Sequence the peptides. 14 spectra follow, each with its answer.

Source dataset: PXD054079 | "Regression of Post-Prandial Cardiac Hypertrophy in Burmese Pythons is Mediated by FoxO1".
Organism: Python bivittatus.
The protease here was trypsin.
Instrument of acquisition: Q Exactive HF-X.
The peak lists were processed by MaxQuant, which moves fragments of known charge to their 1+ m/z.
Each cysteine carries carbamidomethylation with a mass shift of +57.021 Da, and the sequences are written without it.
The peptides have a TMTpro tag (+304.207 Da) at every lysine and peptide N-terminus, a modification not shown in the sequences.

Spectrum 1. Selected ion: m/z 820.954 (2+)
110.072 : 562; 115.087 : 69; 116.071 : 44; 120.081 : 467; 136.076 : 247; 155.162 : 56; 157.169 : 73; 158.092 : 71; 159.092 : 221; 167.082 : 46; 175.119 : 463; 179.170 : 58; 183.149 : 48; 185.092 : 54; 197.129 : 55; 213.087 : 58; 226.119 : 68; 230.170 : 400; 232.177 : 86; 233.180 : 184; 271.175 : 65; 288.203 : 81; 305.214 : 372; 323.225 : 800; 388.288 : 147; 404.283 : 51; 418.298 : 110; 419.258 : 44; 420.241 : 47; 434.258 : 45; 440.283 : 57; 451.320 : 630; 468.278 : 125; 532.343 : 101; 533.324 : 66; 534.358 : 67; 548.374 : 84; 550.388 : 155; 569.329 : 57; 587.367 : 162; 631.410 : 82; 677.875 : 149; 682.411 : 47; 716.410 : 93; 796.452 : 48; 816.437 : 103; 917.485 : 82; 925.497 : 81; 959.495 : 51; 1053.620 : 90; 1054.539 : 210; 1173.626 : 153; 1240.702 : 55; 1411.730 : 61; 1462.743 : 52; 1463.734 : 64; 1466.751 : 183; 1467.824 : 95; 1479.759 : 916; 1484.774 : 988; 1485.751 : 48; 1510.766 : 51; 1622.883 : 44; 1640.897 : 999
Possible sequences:
#1 YTLNEEWLLR 0.99
Elemental formula: C70[13C]7H118N16[15N]2O21
Annotation: 175.119 is y1, 288.203 is y2, 587.367 is y4, 716.410 is y5, 959.495 is y7, 1173.626 is y9, 468.278 is b1, 569.329 is b2, 682.411 is b3, 796.452 is b4, 925.497 is b5, 1054.539 is b6, 158.092 is y1-17, 271.175 is y2-17, 440.283 is a1, 1640.897 is precursor, 136.076 is Y immonium, 159.092 is W immonium, 305.214 is whole tag

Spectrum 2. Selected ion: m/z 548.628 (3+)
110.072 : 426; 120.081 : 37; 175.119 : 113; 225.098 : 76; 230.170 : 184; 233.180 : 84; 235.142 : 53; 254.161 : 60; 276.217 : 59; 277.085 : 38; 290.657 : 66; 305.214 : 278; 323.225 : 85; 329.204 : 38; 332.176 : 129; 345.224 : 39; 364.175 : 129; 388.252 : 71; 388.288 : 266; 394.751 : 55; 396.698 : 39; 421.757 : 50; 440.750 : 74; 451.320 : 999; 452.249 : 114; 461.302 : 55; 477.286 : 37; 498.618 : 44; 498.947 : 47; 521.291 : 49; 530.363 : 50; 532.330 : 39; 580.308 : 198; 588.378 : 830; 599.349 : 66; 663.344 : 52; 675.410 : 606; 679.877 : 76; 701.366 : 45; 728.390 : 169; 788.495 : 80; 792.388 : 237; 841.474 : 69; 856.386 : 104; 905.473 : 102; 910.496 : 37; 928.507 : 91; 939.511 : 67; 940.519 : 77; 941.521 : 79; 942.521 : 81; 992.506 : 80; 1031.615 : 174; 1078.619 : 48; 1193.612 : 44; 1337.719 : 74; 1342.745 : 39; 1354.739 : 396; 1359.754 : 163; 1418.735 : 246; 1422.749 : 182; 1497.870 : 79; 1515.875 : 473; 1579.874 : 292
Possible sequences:
#1 M(+15.99)QM(+15.99)ELSHK 0.99
Elemental formula: C57[13C]14H120N14[15N]4O21S2
Annotation: 451.320 is y1, 588.378 is y2, 675.410 is y3, 788.495 is y4, 394.751 is y4^2+, 452.249 is b1, 580.308 is b2, 856.386 is b4, 329.204 is y3-18^2+, 663.344 is b3-64, 792.388 is b4-64, 905.473 is b5-64, 992.506 is b6-64, 110.072 is H immonium, 305.214 is whole tag

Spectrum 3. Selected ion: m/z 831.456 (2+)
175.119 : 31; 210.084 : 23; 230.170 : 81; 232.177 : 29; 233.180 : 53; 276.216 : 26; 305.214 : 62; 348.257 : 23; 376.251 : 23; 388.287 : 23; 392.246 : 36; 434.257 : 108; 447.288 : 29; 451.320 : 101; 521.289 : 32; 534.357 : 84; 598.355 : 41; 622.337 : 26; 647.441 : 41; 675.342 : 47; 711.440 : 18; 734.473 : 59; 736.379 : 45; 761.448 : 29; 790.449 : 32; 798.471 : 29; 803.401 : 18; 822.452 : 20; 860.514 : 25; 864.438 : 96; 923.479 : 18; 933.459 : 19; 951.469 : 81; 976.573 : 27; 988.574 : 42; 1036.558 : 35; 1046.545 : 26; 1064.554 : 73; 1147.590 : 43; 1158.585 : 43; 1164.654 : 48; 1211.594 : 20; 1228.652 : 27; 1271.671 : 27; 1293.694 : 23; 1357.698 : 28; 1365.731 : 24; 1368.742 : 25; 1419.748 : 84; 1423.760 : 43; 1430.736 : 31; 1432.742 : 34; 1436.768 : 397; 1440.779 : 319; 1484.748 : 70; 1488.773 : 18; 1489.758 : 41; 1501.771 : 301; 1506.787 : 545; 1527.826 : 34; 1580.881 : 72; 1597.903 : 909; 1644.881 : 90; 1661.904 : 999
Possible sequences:
#1 ESTNQSLM(+15.99)K 0.90
Elemental formula: C57[13C]14H122N14[15N]4O24S
Annotation: 451.320 is y1, 598.355 is y2, 711.440 is y3, 798.471 is y4, 1228.652 is y8, 434.257 is b1, 521.289 is b2, 622.337 is b3, 736.379 is b4, 864.438 is b5, 951.469 is b6, 1064.554 is b7, 1211.594 is b8, 534.357 is y2-64, 647.441 is y3-64, 734.473 is y4-64, 976.573 is y6-64, 1164.654 is y8-64, 933.459 is b6-18, 1046.545 is b7-18, 1147.590 is b8-64, 923.479 is a6, 1036.558 is a7, 822.452 is precursor-18^2+, 1661.904 is precursor, 305.214 is whole tag

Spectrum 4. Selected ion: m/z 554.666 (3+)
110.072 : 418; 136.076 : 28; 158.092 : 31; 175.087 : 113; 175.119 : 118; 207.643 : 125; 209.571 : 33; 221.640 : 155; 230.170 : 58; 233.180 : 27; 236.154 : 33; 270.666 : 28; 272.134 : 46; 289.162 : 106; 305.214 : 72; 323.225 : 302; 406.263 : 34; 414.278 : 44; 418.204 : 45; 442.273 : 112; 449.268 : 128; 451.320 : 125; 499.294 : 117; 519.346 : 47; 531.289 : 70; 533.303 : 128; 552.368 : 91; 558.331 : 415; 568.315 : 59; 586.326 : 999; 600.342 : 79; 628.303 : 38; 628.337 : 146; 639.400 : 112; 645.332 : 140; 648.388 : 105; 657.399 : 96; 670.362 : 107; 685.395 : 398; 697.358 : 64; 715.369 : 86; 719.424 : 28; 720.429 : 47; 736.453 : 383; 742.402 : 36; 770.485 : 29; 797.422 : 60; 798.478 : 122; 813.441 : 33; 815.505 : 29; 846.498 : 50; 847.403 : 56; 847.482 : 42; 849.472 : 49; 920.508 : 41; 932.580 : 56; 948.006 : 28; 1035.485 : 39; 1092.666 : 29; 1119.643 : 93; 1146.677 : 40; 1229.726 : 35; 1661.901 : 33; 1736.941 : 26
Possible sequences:
#1 GSHVLQPSTK 0.99
Elemental formula: C61[13C]14H126N16[15N]4O21
Annotation: 451.320 is y1, 552.368 is y2, 639.400 is y3, 736.453 is y4, 449.268 is b2, 586.326 is b3, 685.395 is b4, 798.478 is b5, 719.424 is y4-17, 846.498 is y5-18, 847.482 is y5-17, 568.315 is b3-18, 558.331 is a3, 657.399 is a4, 770.485 is a5, 110.072 is H immonium, 305.214 is whole tag

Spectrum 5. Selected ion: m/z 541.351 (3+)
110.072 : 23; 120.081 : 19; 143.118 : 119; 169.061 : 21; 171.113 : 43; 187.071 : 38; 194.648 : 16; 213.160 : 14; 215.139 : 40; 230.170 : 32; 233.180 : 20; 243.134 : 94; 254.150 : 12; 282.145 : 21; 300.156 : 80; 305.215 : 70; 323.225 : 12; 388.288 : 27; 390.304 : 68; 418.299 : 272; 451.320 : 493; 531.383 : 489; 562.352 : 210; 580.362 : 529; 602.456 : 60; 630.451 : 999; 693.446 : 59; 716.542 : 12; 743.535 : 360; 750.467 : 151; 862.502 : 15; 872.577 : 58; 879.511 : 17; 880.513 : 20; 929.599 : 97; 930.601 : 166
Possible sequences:
#1 ILVLEGLEK 0.99
Elemental formula: C63[13C]14H134N12[15N]4O20
Annotation: 451.320 is y1, 580.362 is y2, 693.446 is y3, 750.467 is y4, 879.511 is y5, 418.299 is b1, 531.383 is b2, 630.451 is b3, 743.535 is b4, 872.577 is b5, 929.599 is b6, 562.352 is y2-18, 390.304 is a1, 602.456 is a3, 143.118 is int(GL-28), 169.061 is int(EG-18), 171.113 is int(GL), 187.071 is int(EG), 213.160 is int(LV), 215.139 is int(LE-28), 243.134 is int(LE), 282.145 is int(LEG-18), 300.156 is int(LEG), 305.215 is whole tag

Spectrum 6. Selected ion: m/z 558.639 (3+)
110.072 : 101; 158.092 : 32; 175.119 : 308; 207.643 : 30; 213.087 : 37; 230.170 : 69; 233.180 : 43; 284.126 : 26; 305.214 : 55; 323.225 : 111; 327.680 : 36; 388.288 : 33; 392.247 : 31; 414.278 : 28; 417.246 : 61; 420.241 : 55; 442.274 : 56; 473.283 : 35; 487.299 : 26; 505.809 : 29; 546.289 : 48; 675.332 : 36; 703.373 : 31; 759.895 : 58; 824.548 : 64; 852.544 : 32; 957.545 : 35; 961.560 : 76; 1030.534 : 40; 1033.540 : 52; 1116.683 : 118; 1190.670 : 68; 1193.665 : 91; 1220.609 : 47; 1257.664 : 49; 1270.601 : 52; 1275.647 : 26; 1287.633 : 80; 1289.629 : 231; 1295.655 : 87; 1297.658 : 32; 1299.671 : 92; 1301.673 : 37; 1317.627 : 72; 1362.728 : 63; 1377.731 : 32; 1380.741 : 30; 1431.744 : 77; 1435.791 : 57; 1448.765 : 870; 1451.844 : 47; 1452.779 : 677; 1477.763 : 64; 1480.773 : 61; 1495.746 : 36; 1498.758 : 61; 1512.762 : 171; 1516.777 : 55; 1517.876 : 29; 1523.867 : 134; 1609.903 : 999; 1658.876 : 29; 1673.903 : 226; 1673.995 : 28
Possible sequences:
#1 DKM(+15.99)EEIER 0.90
Elemental formula: C58[13C]14H122N14[15N]4O24S
Annotation: 175.119 is y1, 417.246 is y3, 546.289 is y4, 675.332 is y5, 420.241 is b1, 852.544 is b2, 1257.664 is b5, 158.092 is y1-17, 1190.670 is y7-64, 1193.665 is b5-64, 1435.791 is b7-64, 392.247 is a1, 824.548 is a2, 1673.903 is precursor, 305.214 is whole tag

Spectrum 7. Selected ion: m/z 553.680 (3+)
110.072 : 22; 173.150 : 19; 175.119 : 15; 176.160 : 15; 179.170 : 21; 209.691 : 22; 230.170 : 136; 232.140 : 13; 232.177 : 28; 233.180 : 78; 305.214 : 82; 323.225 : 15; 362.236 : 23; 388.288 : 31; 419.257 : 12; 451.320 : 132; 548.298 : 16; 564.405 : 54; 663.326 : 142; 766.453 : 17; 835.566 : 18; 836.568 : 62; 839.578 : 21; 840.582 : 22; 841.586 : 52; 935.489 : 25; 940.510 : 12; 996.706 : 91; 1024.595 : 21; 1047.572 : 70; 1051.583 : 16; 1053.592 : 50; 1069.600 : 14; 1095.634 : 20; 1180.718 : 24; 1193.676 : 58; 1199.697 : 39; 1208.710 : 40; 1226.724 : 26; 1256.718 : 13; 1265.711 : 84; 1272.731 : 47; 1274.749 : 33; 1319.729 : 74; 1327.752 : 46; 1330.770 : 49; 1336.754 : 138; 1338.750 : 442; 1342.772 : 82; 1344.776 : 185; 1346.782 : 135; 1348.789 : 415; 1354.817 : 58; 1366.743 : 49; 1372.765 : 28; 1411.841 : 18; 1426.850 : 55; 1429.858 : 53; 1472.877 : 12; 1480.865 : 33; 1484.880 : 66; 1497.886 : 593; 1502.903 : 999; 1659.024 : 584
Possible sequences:
#1 GGEDKLK 0.90
Elemental formula: C55[13C]21H130N12[15N]6O21
Annotation: 451.320 is y1, 564.405 is y2, 996.706 is y3, 362.236 is b1, 419.257 is b2, 548.298 is b3, 663.326 is b4, 1095.634 is b5, 1208.710 is b6, 1180.718 is a6, 1659.024 is precursor, 305.214 is whole tag

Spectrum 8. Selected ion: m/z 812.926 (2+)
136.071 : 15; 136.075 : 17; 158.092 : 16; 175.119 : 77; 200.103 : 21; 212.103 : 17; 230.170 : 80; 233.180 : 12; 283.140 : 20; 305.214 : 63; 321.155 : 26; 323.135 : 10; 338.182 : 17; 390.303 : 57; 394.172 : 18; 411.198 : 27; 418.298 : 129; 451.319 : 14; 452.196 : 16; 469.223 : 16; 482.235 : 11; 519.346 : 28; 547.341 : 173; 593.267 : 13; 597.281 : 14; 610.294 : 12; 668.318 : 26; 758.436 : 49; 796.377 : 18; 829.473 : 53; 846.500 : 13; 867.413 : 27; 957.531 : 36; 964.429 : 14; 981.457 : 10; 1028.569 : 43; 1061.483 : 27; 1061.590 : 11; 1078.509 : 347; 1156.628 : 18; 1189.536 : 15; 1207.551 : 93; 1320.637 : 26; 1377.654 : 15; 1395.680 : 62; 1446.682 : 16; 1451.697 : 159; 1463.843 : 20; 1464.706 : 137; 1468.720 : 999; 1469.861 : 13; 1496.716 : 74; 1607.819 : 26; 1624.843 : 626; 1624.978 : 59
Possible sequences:
#1 LEPNAQAQMYR 0.99
Elemental formula: C64[13C]7H114N18[15N]2O21S
Annotation: 175.119 is y1, 338.182 is y2, 469.223 is y3, 597.281 is y4, 668.318 is y5, 796.377 is y6, 867.413 is y7, 981.457 is y8, 1078.509 is y9, 1207.551 is y10, 418.298 is b1, 547.341 is b2, 758.436 is b4, 829.473 is b5, 957.531 is b6, 1028.569 is b7, 1156.628 is b8, 158.092 is y1-17, 321.155 is y2-17, 452.196 is y3-17, 964.429 is y8-17, 1061.483 is y9-17, 1189.536 is y10-18, 390.303 is a1, 519.346 is a2, 1624.843 is precursor, 283.140 is int(PNA), 411.198 is int(PNAQ), 482.235 is int(PNAQA), 610.294 is int(PNAQAQ), 136.075 is Y immonium, 305.214 is whole tag

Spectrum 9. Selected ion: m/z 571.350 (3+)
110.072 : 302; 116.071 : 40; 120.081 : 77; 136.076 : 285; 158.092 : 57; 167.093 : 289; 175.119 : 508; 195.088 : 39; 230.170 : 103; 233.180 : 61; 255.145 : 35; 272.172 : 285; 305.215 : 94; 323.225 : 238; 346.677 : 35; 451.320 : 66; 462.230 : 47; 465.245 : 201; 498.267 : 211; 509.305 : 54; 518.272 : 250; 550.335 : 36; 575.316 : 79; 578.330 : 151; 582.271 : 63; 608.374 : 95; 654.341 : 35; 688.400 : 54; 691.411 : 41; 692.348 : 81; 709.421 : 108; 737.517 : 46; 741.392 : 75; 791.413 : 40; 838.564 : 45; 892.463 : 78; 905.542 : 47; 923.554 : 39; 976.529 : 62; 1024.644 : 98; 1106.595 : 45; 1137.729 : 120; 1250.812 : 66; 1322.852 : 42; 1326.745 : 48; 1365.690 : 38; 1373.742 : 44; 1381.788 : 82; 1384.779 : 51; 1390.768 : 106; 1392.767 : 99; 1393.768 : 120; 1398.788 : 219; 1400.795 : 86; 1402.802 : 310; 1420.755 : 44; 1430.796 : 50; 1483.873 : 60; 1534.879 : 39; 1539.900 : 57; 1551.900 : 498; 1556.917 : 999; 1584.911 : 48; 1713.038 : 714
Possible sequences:
#1 KTWILATDR 0.90
Elemental formula: C66[13C]14H132N16[15N]4O20
Annotation: 175.119 is y1, 462.230 is y4, 575.316 is y5, 688.400 is y6, 737.517 is b1, 838.564 is b2, 1024.644 is b3, 1137.729 is b4, 1250.812 is b5, 158.092 is y1-17, 305.215 is whole tag

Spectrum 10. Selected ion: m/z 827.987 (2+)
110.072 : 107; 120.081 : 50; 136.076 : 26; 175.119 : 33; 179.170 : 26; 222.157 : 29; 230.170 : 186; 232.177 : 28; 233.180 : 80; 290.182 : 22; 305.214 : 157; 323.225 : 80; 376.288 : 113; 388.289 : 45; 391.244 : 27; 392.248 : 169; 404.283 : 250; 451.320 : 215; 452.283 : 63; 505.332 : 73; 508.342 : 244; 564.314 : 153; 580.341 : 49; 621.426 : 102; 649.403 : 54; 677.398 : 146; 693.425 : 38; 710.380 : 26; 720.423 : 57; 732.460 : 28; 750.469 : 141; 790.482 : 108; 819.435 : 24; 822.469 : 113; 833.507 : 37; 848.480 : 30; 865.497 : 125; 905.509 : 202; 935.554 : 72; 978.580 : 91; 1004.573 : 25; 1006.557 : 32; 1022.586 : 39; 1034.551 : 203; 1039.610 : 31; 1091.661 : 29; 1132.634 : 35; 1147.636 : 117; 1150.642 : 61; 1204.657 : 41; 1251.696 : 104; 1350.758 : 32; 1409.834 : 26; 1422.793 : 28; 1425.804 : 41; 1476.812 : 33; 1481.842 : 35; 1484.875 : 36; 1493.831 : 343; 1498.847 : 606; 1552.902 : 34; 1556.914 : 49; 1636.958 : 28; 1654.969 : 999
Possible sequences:
#1 VCIIDEIGK 0.99
Elemental formula: C61[13C]14H129N13[15N]4O21S
Annotation: 451.320 is y1, 508.342 is y2, 621.426 is y3, 750.469 is y4, 865.497 is y5, 978.580 is y6, 1091.661 is y7, 1251.696 is y8, 404.283 is b1, 564.314 is b2, 677.398 is b3, 790.482 is b4, 905.509 is b5, 1034.551 is b6, 1147.636 is b7, 1204.657 is b8, 732.460 is y4-18, 376.288 is a1, 649.403 is a3, 1006.557 is a6, 1654.969 is precursor, 305.214 is whole tag

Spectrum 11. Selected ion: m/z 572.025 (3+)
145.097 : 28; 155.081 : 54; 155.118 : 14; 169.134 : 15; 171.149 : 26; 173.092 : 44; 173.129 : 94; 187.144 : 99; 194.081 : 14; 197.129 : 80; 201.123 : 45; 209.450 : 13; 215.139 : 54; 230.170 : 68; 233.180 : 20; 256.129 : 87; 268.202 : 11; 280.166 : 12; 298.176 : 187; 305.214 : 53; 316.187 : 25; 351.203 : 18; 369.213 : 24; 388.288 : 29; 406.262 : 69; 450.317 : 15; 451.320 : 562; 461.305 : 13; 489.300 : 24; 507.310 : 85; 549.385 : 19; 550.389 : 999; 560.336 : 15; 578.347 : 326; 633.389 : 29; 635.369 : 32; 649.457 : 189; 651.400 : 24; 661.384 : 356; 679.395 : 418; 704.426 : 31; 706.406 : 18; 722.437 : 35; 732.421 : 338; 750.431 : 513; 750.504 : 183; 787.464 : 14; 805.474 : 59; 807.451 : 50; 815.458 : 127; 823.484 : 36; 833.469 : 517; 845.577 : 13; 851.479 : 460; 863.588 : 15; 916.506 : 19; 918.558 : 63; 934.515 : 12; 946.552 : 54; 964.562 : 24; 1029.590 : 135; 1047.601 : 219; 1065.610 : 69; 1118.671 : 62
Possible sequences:
#1 TTATATLTVVK 0.99
Elemental formula: C64[13C]14H138N14[15N]4O23
Annotation: 451.320 is y1, 550.389 is y2, 649.457 is y3, 750.504 is y4, 863.588 is y5, 406.262 is b1, 507.310 is b2, 578.347 is b3, 679.395 is b4, 750.431 is b5, 851.479 is b6, 964.562 is b7, 1065.610 is b8, 845.577 is y5-18, 489.300 is b2-18, 560.336 is b3-18, 661.384 is b4-18, 732.421 is b5-18, 833.469 is b6-18, 946.552 is b7-18, 1047.601 is b8-18, 651.400 is a4, 722.437 is a5, 823.484 is a6, 145.097 is int(TA-28), 155.081 is int(TA-18), 173.092 is int(TA), 173.129 is int(TV-28), 187.144 is int(TL-28), 197.129 is int(TL-18), 201.123 is int(TV), 215.139 is int(TL), 298.176 is int(TLT-18), 316.187 is int(TLT), 305.214 is whole tag

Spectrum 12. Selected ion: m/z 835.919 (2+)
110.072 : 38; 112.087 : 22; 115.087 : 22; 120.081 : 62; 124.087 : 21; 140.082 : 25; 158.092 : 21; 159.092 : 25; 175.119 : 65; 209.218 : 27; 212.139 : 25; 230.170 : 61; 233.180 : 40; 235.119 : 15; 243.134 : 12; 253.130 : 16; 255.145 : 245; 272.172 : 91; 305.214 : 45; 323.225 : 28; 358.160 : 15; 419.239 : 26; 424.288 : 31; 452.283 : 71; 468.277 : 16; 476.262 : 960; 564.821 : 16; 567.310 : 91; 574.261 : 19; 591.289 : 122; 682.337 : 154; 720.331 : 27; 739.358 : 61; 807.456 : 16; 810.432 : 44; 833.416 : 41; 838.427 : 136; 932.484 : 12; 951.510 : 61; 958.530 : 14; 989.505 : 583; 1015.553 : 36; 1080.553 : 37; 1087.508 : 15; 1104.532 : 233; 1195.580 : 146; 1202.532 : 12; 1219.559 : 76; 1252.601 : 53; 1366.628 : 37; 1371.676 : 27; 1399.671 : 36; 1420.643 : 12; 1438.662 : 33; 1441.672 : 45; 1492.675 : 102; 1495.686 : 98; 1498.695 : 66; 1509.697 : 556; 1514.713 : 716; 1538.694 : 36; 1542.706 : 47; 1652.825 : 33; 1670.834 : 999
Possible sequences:
#1 FDDGVLEDGFPR 0.99
Elemental formula: C69[13C]7H112N16[15N]2O24
Annotation: 175.119 is y1, 272.172 is y2, 419.239 is y3, 476.262 is y4, 591.289 is y5, 720.331 is y6, 833.416 is y7, 932.484 is y8, 989.505 is y9, 1104.532 is y10, 1219.559 is y11, 452.283 is b1, 567.310 is b2, 682.337 is b3, 739.358 is b4, 838.427 is b5, 951.510 is b6, 1080.553 is b7, 1195.580 is b8, 1252.601 is b9, 1399.671 is b10, 158.092 is y1-17, 255.145 is y2-17, 574.261 is y5-17, 1087.508 is y10-17, 1202.532 is y11-17, 424.288 is a1, 810.432 is a5, 1371.676 is a10, 1670.834 is precursor, 243.134 is int(LE), 358.160 is int(LED), 112.087 is R-17 immonium, 120.081 is F immonium, 305.214 is whole tag

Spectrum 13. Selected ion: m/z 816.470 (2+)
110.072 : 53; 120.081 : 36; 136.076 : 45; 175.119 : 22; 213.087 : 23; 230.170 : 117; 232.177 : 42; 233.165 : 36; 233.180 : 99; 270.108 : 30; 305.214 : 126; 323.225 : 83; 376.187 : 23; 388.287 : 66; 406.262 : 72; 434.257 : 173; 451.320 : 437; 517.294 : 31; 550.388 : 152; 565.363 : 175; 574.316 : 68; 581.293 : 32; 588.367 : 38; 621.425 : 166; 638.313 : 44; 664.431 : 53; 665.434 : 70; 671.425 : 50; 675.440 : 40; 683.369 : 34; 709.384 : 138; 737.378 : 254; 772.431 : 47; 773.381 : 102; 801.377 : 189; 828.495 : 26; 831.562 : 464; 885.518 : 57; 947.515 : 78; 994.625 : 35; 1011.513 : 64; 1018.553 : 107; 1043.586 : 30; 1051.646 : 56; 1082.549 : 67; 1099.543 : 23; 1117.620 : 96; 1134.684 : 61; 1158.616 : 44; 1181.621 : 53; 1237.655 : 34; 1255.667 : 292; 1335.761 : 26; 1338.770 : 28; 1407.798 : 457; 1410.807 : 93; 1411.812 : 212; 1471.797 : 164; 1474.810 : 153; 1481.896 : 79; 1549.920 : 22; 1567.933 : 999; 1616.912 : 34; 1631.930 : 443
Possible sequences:
#1 EM(+15.99)GYPLAVK 0.99
Elemental formula: C62[13C]14H124N12[15N]4O20S
Annotation: 451.320 is y1, 550.388 is y2, 621.425 is y3, 831.562 is y5, 994.625 is y6, 1051.646 is y7, 434.257 is b1, 581.293 is b2, 638.313 is b3, 801.377 is b4, 1011.513 is b6, 1082.549 is b7, 1181.621 is b8, 1134.684 is y8-64, 517.294 is b2-64, 574.316 is b3-64, 737.378 is b4-64, 947.515 is b6-64, 1018.553 is b7-64, 1117.620 is b8-64, 406.262 is a1, 773.381 is a4, 1631.930 is precursor, 136.076 is Y immonium, 305.214 is whole tag

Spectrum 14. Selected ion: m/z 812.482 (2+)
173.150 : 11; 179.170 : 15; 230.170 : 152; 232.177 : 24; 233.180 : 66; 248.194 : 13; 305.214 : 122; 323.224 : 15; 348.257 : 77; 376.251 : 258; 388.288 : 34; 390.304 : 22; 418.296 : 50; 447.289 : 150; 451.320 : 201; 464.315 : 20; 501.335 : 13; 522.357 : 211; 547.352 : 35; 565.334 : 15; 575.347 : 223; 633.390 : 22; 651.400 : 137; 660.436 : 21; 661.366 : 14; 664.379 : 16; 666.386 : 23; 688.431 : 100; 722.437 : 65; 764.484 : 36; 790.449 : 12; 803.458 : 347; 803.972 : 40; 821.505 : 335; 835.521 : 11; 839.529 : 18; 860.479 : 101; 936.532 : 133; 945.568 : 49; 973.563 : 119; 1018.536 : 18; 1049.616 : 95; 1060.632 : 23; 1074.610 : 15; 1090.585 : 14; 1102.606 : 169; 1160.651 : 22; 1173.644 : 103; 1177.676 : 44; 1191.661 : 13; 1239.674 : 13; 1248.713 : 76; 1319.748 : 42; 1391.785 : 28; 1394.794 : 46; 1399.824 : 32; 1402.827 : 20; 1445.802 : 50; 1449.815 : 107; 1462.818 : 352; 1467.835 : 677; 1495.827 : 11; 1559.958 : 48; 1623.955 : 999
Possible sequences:
#1 AAQLDGLEAK 0.99
Elemental formula: C59[13C]14H124N14[15N]4O22
Annotation: 451.320 is y1, 522.357 is y2, 651.400 is y3, 764.484 is y4, 821.505 is y5, 936.532 is y6, 1049.616 is y7, 1177.676 is y8, 1248.713 is y9, 376.251 is b1, 447.289 is b2, 575.347 is b3, 688.431 is b4, 803.458 is b5, 860.479 is b6, 973.563 is b7, 1102.606 is b8, 1173.644 is b9, 633.390 is y3-18, 1160.651 is y8-17, 348.257 is a1, 547.352 is a3, 660.436 is a4, 945.568 is a7, 1074.610 is a8, 803.972 is precursor-17^2+, 1623.955 is precursor, 305.214 is whole tag